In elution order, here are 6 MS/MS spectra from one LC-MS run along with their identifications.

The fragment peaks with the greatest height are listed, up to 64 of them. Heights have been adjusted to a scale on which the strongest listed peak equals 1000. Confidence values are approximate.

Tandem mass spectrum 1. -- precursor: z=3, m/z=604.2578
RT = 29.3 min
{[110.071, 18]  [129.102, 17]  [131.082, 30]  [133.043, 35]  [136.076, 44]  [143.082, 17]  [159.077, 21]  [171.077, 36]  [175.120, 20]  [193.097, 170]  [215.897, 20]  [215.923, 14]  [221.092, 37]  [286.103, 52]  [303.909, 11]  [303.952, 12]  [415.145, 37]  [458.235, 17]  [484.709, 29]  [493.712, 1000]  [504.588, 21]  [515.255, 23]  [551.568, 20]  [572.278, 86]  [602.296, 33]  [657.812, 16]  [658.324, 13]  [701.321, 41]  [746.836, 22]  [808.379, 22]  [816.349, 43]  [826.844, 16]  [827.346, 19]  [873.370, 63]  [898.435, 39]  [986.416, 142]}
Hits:
1) SAC(cam)C(cam)EPAHPDGTAGPGAR (fairly confident, 90%)
Bond coverage: 5 of 17 | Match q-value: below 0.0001 | Source protein: Taperin (Tprn, A2AI08)
Peak identities:
{[110.071, 18](Imm-H)  [129.102, 17](n/a)  [131.082, 30](a2)  [133.043, 35](Imm-C(cam))  [136.076, 44](n/a)  [143.082, 17](n/a)  [159.077, 21](b2)  [171.077, 36](n/a)  [175.120, 20](y1)  [193.097, 170](n/a)  [215.897, 20](n/a)  [215.923, 14](n/a)  [221.092, 37](n/a)  [286.103, 52](n/a)  [303.909, 11](n/a)  [303.952, 12](n/a)  [415.145, 37](n/a)  [458.235, 17](n/a)  [484.709, 29](n/a)  [493.712, 1000](n/a)  [504.588, 21](n/a)  [515.255, 23](n/a)  [551.568, 20](y16+++)  [572.278, 86](n/a)  [602.296, 33](y13++)  [657.812, 16](y14-H2O++)  [658.324, 13](n/a)  [701.321, 41](n/a)  [746.836, 22](y15++)  [808.379, 22](n/a)  [816.349, 43](n/a)  [826.844, 16](y16++)  [827.346, 19](y16++ isotope)  [873.370, 63](n/a)  [898.435, 39](y10)  [986.416, 142](n/a)}

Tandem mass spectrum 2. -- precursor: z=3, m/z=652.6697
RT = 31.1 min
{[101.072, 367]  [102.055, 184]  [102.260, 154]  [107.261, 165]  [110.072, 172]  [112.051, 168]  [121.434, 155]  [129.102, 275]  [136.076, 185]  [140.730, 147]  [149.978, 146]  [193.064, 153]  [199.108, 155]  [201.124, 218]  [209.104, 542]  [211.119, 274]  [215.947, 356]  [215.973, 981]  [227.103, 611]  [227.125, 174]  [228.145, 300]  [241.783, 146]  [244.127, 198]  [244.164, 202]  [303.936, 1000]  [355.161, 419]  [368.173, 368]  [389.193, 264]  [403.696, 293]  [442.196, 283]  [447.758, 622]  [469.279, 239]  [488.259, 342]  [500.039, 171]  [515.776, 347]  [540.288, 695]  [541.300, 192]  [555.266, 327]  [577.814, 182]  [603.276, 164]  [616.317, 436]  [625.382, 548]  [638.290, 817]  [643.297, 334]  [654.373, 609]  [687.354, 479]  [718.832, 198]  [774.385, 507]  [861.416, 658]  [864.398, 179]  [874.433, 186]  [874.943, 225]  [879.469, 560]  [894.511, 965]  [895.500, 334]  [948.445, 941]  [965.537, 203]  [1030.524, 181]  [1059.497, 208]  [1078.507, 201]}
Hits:
1) AHSVENPAGQAPEAKPQPK (fairly confident, 90%)
Bond coverage: 8 of 18 | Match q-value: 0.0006 | Source protein: RIKEN cDNA 2900026A02 gene (2900026A02Rik, A0A1B0GR85)
Peak identities:
{[101.072, 367](Imm-Q)  [102.055, 184](Imm-E)  [102.260, 154](n/a)  [107.261, 165](n/a)  [110.072, 172](Imm-H)  [112.051, 168](n/a)  [121.434, 155](n/a)  [129.102, 275](y1-H2O)  [136.076, 185](n/a)  [140.730, 147](n/a)  [149.978, 146](n/a)  [193.064, 153](n/a)  [199.108, 155](n/a)  [201.124, 218](n/a)  [209.104, 542](b2)  [211.119, 274](n/a)  [215.947, 356](n/a)  [215.973, 981](n/a)  [227.103, 611](n/a)  [227.125, 174](n/a)  [228.145, 300](n/a)  [241.783, 146](n/a)  [244.127, 198](n/a)  [244.164, 202](y2)  [303.936, 1000](n/a)  [355.161, 419](n/a)  [368.173, 368](b7++)  [389.193, 264](n/a)  [403.696, 293](b8++)  [442.196, 283](n/a)  [447.758, 622](y8++)  [469.279, 239](y4)  [488.259, 342](n/a)  [500.039, 171](n/a)  [515.776, 347](n/a)  [540.288, 695](n/a)  [541.300, 192](n/a)  [555.266, 327](n/a)  [577.814, 182](n/a)  [603.276, 164](n/a)  [616.317, 436](n/a)  [625.382, 548](n/a)  [638.290, 817](b6)  [643.297, 334](n/a)  [654.373, 609](n/a)  [687.354, 479](n/a)  [718.832, 198](n/a)  [774.385, 507](n/a)  [861.416, 658](n/a)  [864.398, 179](n/a)  [874.433, 186](n/a)  [874.943, 225](n/a)  [879.469, 560](n/a)  [894.511, 965](y8)  [895.500, 334](n/a)  [948.445, 941](n/a)  [965.537, 203](y9)  [1030.524, 181](n/a)  [1059.497, 208](n/a)  [1078.507, 201](n/a)}

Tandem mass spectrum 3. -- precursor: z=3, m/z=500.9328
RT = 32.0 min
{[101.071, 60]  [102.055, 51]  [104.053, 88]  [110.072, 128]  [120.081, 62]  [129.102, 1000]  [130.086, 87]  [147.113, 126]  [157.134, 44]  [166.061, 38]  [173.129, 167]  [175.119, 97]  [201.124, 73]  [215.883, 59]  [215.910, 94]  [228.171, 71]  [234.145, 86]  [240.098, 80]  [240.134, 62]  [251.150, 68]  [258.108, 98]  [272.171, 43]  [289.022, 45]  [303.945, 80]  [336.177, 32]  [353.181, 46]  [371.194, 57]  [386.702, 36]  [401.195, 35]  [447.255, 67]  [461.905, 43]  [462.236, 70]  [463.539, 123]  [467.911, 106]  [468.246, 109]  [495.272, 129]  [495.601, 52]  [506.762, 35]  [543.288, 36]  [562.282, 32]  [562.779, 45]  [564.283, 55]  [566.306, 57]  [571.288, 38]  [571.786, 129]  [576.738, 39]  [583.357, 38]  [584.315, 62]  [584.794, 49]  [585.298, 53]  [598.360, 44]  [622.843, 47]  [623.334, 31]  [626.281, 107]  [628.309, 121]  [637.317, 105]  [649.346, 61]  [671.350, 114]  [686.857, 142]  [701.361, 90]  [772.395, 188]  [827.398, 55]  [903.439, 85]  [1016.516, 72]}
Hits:
1) VKEQLMTSHNVSK (confident, 99%)
Bond coverage: 11 of 12 | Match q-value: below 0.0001 | Source protein: Secretagogin (Scgn, Q91WD9)
Peak identities:
{[101.071, 60](Imm-Q)  [102.055, 51](Imm-E)  [104.053, 88](Imm-M)  [110.072, 128](Imm-H)  [120.081, 62](n/a)  [129.102, 1000](y1-H2O)  [130.086, 87](y1-NH3)  [147.113, 126](y1)  [157.134, 44](n/a)  [166.061, 38](n/a)  [173.129, 167](n/a)  [175.119, 97](n/a)  [201.124, 73](n/a)  [215.883, 59](n/a)  [215.910, 94](n/a)  [228.171, 71](b2)  [234.145, 86](y2)  [240.098, 80](n/a)  [240.134, 62](n/a)  [251.150, 68](n/a)  [258.108, 98](n/a)  [272.171, 43](n/a)  [289.022, 45](n/a)  [303.945, 80](n/a)  [336.177, 32](y6++)  [353.181, 46](int. EQL-H2O)  [371.194, 57](int. EQL)  [386.702, 36](y7++)  [401.195, 35](n/a)  [447.255, 67](y4)  [461.905, 43](n/a)  [462.236, 70](n/a)  [463.539, 123](n/a)  [467.911, 106](y12+++)  [468.246, 109](b4-NH3)  [495.272, 129](n/a)  [495.601, 52](n/a)  [506.762, 35](n/a)  [543.288, 36](n/a)  [562.282, 32](n/a)  [562.779, 45](n/a)  [564.283, 55](y10-NH3++)  [566.306, 57](y5-H2O)  [571.288, 38](n/a)  [571.786, 129](n/a)  [576.738, 39](n/a)  [583.357, 38](n/a)  [584.315, 62](y5)  [584.794, 49](b10++)  [585.298, 53](b10++ isotope)  [598.360, 44](b5)  [622.843, 47](n/a)  [623.334, 31](n/a)  [626.281, 107](n/a)  [628.309, 121](y11-H2O++)  [637.317, 105](y11++)  [649.346, 61](n/a)  [671.350, 114](y6)  [686.857, 142](n/a)  [701.361, 90](y12++)  [772.395, 188](y7)  [827.398, 55](n/a)  [903.439, 85](y8)  [1016.516, 72](y9)}

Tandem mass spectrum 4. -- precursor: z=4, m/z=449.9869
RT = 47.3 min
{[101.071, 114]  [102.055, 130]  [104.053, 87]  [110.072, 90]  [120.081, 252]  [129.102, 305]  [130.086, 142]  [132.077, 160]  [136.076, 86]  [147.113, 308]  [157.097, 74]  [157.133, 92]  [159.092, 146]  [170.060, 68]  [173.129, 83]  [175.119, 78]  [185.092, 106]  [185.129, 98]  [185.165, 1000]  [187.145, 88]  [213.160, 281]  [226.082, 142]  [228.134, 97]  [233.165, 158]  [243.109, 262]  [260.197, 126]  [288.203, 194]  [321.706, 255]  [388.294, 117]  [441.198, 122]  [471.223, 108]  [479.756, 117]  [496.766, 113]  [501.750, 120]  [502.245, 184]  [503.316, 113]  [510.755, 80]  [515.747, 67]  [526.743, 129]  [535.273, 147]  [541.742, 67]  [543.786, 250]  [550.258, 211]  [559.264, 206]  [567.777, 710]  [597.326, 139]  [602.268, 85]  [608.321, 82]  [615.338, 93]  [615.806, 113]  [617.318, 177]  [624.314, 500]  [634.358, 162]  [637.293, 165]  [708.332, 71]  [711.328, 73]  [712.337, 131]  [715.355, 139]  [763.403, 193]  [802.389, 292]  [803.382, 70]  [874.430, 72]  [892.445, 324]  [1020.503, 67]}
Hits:
1) KGGTVATLQAASDHGDLR (fairly confident, 90%)
Bond coverage: 5 of 17 | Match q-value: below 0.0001 | Source protein: Mitotic interactor and substrate of PLK1 (Misp, Q9D279)
Peak identities:
{[101.071, 114](Imm-Q)  [102.055, 130](n/a)  [104.053, 87](n/a)  [110.072, 90](Imm-H)  [120.081, 252](n/a)  [129.102, 305](n/a)  [130.086, 142](n/a)  [132.077, 160](n/a)  [136.076, 86](n/a)  [147.113, 308](n/a)  [157.097, 74](n/a)  [157.133, 92](n/a)  [159.092, 146](n/a)  [170.060, 68](n/a)  [173.129, 83](n/a)  [175.119, 78](y1)  [185.092, 106](n/a)  [185.129, 98](n/a)  [185.165, 1000](n/a)  [187.145, 88](n/a)  [213.160, 281](n/a)  [226.082, 142](n/a)  [228.134, 97](n/a)  [233.165, 158](n/a)  [243.109, 262](n/a)  [260.197, 126](n/a)  [288.203, 194](y2)  [321.706, 255](n/a)  [388.294, 117](n/a)  [441.198, 122](n/a)  [471.223, 108](y9++)  [479.756, 117](n/a)  [496.766, 113](n/a)  [501.750, 120](n/a)  [502.245, 184](n/a)  [503.316, 113](n/a)  [510.755, 80](n/a)  [515.747, 67](n/a)  [526.743, 129](y10-NH3++)  [535.273, 147](n/a)  [541.742, 67](n/a)  [543.786, 250](n/a)  [550.258, 211](n/a)  [559.264, 206](n/a)  [567.777, 710](n/a)  [597.326, 139](n/a)  [602.268, 85](n/a)  [608.321, 82](n/a)  [615.338, 93](b7)  [615.806, 113](n/a)  [617.318, 177](n/a)  [624.314, 500](n/a)  [634.358, 162](n/a)  [637.293, 165](n/a)  [708.332, 71](n/a)  [711.328, 73](n/a)  [712.337, 131](y6)  [715.355, 139](n/a)  [763.403, 193](n/a)  [802.389, 292](n/a)  [803.382, 70](n/a)  [874.430, 72](n/a)  [892.445, 324](n/a)  [1020.503, 67](n/a)}
Probably co-isolated: VLNQEEMDKIK (3+, m/z 449.57): y1 (147.113), b2 (213.160), y2 (260.197), y3 (388.294), y4 (503.316), y5 (634.358), y6 (763.403), y7 (892.445), y8 (1020.503)

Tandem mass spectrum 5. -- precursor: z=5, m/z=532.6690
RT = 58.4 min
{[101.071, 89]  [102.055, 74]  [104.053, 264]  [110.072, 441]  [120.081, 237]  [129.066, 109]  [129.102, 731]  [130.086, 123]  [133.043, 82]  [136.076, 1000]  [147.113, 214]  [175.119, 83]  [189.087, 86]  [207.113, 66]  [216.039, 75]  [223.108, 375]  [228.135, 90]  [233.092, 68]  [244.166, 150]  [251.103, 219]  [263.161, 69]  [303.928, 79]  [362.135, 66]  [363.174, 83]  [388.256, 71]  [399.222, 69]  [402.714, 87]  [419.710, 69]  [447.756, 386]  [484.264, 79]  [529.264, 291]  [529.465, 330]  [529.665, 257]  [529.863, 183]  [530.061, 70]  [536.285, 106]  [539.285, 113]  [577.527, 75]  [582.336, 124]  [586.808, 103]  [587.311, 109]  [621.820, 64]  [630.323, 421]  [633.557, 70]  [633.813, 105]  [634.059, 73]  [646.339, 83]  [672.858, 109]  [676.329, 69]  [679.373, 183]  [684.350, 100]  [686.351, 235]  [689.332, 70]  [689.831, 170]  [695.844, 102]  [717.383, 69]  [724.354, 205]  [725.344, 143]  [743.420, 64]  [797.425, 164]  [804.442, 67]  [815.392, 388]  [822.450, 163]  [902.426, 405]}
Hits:
1) KGEIC(cam)HLLC(cam)KPEYAYGSAGHLQK (fairly confident, 90%)
Bond coverage: 6 of 22 | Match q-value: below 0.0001 | Source protein: Peptidyl-prolyl cis-trans isomerase FKBP5 (Fkbp5, Q64378)
Peak identities:
{[101.071, 89](Imm-Q)  [102.055, 74](Imm-E)  [104.053, 264](n/a)  [110.072, 441](Imm-H)  [120.081, 237](n/a)  [129.066, 109](n/a)  [129.102, 731](y1-H2O)  [130.086, 123](y1-NH3)  [133.043, 82](Imm-C(cam))  [136.076, 1000](Imm-Y)  [147.113, 214](y1)  [175.119, 83](n/a)  [189.087, 86](n/a)  [207.113, 66](n/a)  [216.039, 75](n/a)  [223.108, 375](n/a)  [228.135, 90](n/a)  [233.092, 68](n/a)  [244.166, 150](n/a)  [251.103, 219](n/a)  [263.161, 69](y4++)  [303.928, 79](n/a)  [362.135, 66](n/a)  [363.174, 83](b6++)  [388.256, 71](y3)  [399.222, 69](n/a)  [402.714, 87](n/a)  [419.710, 69](n/a)  [447.756, 386](n/a)  [484.264, 79](n/a)  [529.264, 291](prec-NH3^5)  [529.465, 330](prec-NH3^5 isotope)  [529.665, 257](prec-NH3^5 2nd isotope)  [529.863, 183](prec-NH3^5 3rd isotope)  [530.061, 70](n/a)  [536.285, 106](n/a)  [539.285, 113](n/a)  [577.527, 75](n/a)  [582.336, 124](y5)  [586.808, 103](n/a)  [587.311, 109](n/a)  [621.820, 64](n/a)  [630.323, 421](n/a)  [633.557, 70](n/a)  [633.813, 105](n/a)  [634.059, 73](n/a)  [646.339, 83](n/a)  [672.858, 109](n/a)  [676.329, 69](n/a)  [679.373, 183](n/a)  [684.350, 100](n/a)  [686.351, 235](n/a)  [689.332, 70](n/a)  [689.831, 170](n/a)  [695.844, 102](n/a)  [717.383, 69](n/a)  [724.354, 205](n/a)  [725.344, 143](b6)  [743.420, 64](n/a)  [797.425, 164](y8)  [804.442, 67](n/a)  [815.392, 388](n/a)  [822.450, 163](n/a)  [902.426, 405](n/a)}
Probably co-isolated: YSEFFTGSK (2+, m/z 533.25): b2 (251.103), y5 (539.285), y6 (686.351), y7 (815.392), y8 (902.426)

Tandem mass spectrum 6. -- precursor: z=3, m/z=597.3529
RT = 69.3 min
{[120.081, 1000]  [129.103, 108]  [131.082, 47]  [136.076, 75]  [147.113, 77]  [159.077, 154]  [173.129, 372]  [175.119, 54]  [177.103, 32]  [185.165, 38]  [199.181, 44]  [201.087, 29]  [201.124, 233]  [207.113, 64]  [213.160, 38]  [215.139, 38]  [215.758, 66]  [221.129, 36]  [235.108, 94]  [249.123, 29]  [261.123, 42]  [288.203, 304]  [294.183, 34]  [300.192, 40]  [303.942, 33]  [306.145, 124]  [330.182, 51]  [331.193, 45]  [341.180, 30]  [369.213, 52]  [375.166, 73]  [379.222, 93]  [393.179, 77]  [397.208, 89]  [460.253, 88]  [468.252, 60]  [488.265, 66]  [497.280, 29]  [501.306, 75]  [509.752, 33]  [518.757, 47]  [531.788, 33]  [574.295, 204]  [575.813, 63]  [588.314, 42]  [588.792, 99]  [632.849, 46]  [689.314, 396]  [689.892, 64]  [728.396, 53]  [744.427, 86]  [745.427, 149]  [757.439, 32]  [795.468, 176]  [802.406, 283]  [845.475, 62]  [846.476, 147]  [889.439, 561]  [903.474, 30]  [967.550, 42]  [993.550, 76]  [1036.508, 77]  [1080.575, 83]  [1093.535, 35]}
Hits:
1) TVVLLTDDKKNVVAFK (fairly confident, 90%)
Bond coverage: 5 of 15 | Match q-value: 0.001 | Source protein: Mucin-2 (Muc2, Q80Z19)
Peak identities:
{[120.081, 1000](Imm-F)  [129.103, 108](y1-H2O)  [131.082, 47](n/a)  [136.076, 75](n/a)  [147.113, 77](y1)  [159.077, 154](n/a)  [173.129, 372](a2)  [175.119, 54](n/a)  [177.103, 32](n/a)  [185.165, 38](n/a)  [199.181, 44](n/a)  [201.087, 29](n/a)  [201.124, 233](b2)  [207.113, 64](n/a)  [213.160, 38](n/a)  [215.139, 38](n/a)  [215.758, 66](n/a)  [221.129, 36](n/a)  [235.108, 94](n/a)  [249.123, 29](n/a)  [261.123, 42](n/a)  [288.203, 304](n/a)  [294.183, 34](y2)  [300.192, 40](b3)  [303.942, 33](n/a)  [306.145, 124](n/a)  [330.182, 51](n/a)  [331.193, 45](n/a)  [341.180, 30](n/a)  [369.213, 52](n/a)  [375.166, 73](n/a)  [379.222, 93](n/a)  [393.179, 77](n/a)  [397.208, 89](n/a)  [460.253, 88](n/a)  [468.252, 60](n/a)  [488.265, 66](n/a)  [497.280, 29](n/a)  [501.306, 75](n/a)  [509.752, 33](n/a)  [518.757, 47](n/a)  [531.788, 33](n/a)  [574.295, 204](n/a)  [575.813, 63](n/a)  [588.314, 42](n/a)  [588.792, 99](n/a)  [632.849, 46](y11++)  [689.314, 396](n/a)  [689.892, 64](n/a)  [728.396, 53](n/a)  [744.427, 86](n/a)  [745.427, 149](n/a)  [757.439, 32](n/a)  [795.468, 176](y14++)  [802.406, 283](n/a)  [845.475, 62](n/a)  [846.476, 147](n/a)  [889.439, 561](n/a)  [903.474, 30](n/a)  [967.550, 42](b9-H2O)  [993.550, 76](n/a)  [1036.508, 77](n/a)  [1080.575, 83](n/a)  [1093.535, 35](n/a)}
Probably co-isolated: TGFSLDNGDLR (2+, m/z 597.79): b2 (159.077), y1 (175.119), y2 (288.203), b3 (306.145), b4 (393.179), y4 (460.253), y5 (574.295), y7 (802.406), y8 (889.439), y9 (1036.508), y10 (1093.535)

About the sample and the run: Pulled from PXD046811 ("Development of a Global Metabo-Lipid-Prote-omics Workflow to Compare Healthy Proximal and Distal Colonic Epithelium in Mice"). Organism(s): Mus musculus. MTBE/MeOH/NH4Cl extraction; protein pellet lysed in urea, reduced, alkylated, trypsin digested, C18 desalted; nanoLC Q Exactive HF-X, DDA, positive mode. Digestion: trypsin. Spectra were recorded on Q Exactive HF-X using HCD fragmentation.